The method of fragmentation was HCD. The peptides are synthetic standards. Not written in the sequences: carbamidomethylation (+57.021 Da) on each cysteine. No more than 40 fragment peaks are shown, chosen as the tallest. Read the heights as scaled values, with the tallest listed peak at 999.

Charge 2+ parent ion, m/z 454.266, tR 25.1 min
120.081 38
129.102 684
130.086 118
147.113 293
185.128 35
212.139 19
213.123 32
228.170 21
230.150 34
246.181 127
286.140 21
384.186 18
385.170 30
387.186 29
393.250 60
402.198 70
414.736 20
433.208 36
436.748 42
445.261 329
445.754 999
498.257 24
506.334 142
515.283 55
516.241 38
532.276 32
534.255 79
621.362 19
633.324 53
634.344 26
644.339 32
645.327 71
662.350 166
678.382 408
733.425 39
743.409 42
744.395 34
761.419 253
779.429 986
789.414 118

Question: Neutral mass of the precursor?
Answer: 906.517 Da, found by subtracting 1.00728 from the m/z and multiplying the difference by 2.

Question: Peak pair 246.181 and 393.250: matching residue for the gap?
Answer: A residue mass of 147.068, that of phenylalanine (F), matches the observed gap of 147.069.

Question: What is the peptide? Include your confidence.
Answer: KTGDLFVK
Probability: 99%
Could also be: none found

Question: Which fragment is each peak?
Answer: {"120.08": "imm. F", "129.10": "y1-H2O", "130.09": "y1-NH3", "147.11": "y1", "212.14": "b2-H2O", "213.12": "b2-NH3", "228.17": "y2-H2O", "230.15": "b2", "246.18": "y2", "286.14": "internal GDL", "384.19": "b4-H2O", "385.17": "b4-NH3", "387.19": "internal TGDL", "393.25": "y3", "402.20": "b4", "433.21": "internal GDLF", "445.26": "parent-H2O++", "445.75": "parent-NH3++", "498.26": "b5-NH3", "506.33": "y4", "515.28": "b5", "621.36": "y5", "644.34": "b6-H2O", "645.33": "b6-NH3", "662.35": "b6", "678.38": "y6", "733.43": "a7", "743.41": "b7-H2O", "744.40": "b7-NH3", "761.42": "b7", "779.43": "y7"}

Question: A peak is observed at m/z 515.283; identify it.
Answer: m/z 515.283, ion b5, the first 5 residues (KTGDL), charge 1+.

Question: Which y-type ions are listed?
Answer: y1, y2, y3, y4, y5, y6 and y7.

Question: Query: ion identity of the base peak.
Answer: Ion parent-NH3++ is the peak at m/z 445.754: the whole peptide after loss of ammonia.